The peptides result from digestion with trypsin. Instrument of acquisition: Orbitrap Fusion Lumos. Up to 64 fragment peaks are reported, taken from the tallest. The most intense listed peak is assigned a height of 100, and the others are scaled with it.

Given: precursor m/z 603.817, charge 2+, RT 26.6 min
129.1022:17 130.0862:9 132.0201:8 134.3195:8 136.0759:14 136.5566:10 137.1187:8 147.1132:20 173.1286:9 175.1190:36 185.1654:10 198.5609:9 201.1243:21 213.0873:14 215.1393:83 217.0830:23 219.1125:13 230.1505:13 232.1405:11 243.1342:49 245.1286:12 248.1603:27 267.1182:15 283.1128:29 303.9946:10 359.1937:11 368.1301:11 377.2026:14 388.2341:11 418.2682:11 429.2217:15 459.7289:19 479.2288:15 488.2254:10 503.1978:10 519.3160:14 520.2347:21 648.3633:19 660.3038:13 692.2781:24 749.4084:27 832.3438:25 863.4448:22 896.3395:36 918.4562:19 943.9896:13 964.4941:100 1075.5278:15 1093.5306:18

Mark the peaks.
y1 +K (147.1132); y2 +T (248.1603); y4 +GL (418.2682); y5 +T (519.3160); y6 +E (648.3633); y7 +T (749.4084); y8 +N (863.4448); y9 +T (964.4941); y10 +E (1093.5306); b2 +LE (243.1342); y1-H2O (129.1022); y1-NH3 (130.0862); y2-H2O (230.1505); y10-H2O (1075.5278); a2 (215.1393)

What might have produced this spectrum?
LETNTETGLTK (confident, 99%)